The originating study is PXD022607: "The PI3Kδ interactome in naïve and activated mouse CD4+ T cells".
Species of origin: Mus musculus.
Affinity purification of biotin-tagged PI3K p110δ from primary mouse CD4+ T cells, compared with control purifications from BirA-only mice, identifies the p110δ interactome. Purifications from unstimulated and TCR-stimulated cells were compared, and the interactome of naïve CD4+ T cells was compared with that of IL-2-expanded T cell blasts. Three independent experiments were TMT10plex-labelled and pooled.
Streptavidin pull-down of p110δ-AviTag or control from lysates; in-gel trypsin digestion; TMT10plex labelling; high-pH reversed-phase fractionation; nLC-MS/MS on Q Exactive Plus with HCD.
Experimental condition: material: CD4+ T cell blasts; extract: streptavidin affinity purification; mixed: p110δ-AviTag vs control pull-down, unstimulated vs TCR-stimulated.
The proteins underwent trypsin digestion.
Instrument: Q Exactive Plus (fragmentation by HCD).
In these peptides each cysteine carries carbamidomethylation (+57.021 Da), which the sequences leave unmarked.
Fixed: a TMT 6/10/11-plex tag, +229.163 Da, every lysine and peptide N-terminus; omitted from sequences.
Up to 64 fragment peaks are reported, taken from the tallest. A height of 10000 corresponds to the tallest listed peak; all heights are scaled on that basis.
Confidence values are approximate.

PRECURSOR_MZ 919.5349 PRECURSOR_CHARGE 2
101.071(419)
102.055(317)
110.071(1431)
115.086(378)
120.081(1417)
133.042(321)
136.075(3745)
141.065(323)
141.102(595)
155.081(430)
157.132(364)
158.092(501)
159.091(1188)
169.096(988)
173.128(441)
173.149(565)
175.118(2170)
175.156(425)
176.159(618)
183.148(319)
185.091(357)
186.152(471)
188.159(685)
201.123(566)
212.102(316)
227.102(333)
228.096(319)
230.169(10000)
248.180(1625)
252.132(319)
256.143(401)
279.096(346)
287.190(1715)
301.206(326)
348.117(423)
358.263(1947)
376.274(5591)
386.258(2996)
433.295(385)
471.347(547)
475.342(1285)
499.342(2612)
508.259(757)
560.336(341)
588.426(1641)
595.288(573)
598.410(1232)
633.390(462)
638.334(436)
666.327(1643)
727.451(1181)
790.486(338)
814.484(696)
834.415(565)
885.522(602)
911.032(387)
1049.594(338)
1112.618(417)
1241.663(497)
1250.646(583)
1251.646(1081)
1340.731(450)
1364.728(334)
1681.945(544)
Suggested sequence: GVIVESAYSDIVK
Est. probability: 99%
Modifications: only the fixed ones | Elemental formula: C78[13C]8H142N16[15N]2O25 | Precursor mass error: -2.7 ppm | Intensity explained: 56% | Protein: Serine/threonine-protein phosphatase 2A 56 kDa regulatory subunit alpha isoform (Ppp2r5a, Q6PD03) | Protein positions: 113-125 | Organism: Mus musculus | Residues whose order the peaks leave open: S9-D10
Assigned peaks: cleaved tag 230.169, y1 376.274, imm(Y) 136.075, b2 386.258, b3 499.342, a2 358.263, b1 287.190, y3 588.426, y2 475.342, b4 598.410, b5 727.451, b6 814.484, b7 885.522, b10 1250.646, a3 471.347, y5 790.486, imm(E) 102.055